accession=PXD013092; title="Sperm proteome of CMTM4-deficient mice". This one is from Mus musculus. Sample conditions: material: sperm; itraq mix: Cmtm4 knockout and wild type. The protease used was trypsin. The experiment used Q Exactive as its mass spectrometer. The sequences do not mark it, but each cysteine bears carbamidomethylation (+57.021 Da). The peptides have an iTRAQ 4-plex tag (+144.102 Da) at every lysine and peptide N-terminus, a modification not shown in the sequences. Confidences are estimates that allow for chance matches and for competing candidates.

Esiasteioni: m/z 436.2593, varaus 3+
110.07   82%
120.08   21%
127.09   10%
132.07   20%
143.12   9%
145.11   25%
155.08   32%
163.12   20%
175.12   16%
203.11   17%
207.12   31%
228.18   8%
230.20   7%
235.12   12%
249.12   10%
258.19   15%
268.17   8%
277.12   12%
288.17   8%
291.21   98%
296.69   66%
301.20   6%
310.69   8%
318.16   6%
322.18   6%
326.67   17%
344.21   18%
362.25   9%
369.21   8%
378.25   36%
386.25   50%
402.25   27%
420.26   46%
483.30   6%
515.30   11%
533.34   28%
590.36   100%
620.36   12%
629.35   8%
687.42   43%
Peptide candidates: {"LQPHPGLEK": "fairly confident"}
Modified residues: only the fixed ones
Formula: C54[13C]6H99N15[15N]2O15
Calculated monoisotopic mass: 1305.7649 Da
Share of listed intensity explained: 68%
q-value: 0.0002
Protein: Malectin (Mlec, Q6ZQI3)
Neutral mass: 1305.756 Da
Marked peaks: 291.21 = y1, 420.26 = y2, 533.34 = y3, 590.36 = y4, 687.42 = y5, 344.21 = y5^2, 258.19 = b1, 386.25 = b2, 483.30 = b3, 620.36 = b4, 310.69 = b4^2, 402.25 = y2-18, 230.20 = a1, 127.09 = int. PG-28, 155.08 = int. PG, 207.12 = int. PH-28, 235.12 = int. PH, 268.17 = int. PGL, 110.07 = imm(H), 145.11 = tag ion